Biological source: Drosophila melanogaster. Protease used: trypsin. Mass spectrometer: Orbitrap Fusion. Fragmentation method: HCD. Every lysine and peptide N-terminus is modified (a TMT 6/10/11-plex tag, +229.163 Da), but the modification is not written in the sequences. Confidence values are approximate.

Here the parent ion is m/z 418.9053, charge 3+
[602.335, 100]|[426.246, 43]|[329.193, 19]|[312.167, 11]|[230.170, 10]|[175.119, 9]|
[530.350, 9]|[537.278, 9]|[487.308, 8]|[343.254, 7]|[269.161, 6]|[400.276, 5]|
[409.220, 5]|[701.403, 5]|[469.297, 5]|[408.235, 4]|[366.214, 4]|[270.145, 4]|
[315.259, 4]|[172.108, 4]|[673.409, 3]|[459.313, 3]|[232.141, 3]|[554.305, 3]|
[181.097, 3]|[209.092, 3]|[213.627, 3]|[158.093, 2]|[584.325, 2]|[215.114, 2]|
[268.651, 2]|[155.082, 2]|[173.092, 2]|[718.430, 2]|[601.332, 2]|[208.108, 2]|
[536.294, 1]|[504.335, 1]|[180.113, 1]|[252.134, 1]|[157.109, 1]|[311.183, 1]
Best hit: LGSDVQPPGR
Confidence: 99%
Next best: none
Modifications: only the fixed ones; Intensity explained: 86%; Observed mass: 1253.694 Da
Marked peaks: 155.082 is int PG, 157.109 is y1-H2O, 158.093 is y1-NH3, 175.119 is y1, 213.627 is y4++, 215.114 is y2-NH3, 230.170 is cleaved tag, 232.141 is y2, 252.134 is int PPG, 311.183 is y3-H2O, 312.167 is y3-NH3, 315.259 is a1, 329.193 is y3, 343.254 is b1, 400.276 is b2, 408.235 is y4-H2O, 409.220 is y4-NH3, 426.246 is y4, 459.313 is a3, 469.297 is b3-H2O, 487.308 is b3, 537.278 is y5-NH3, 554.305 is y5, 584.325 is b4-H2O, 602.335 is b4, 673.409 is a5, 701.403 is b5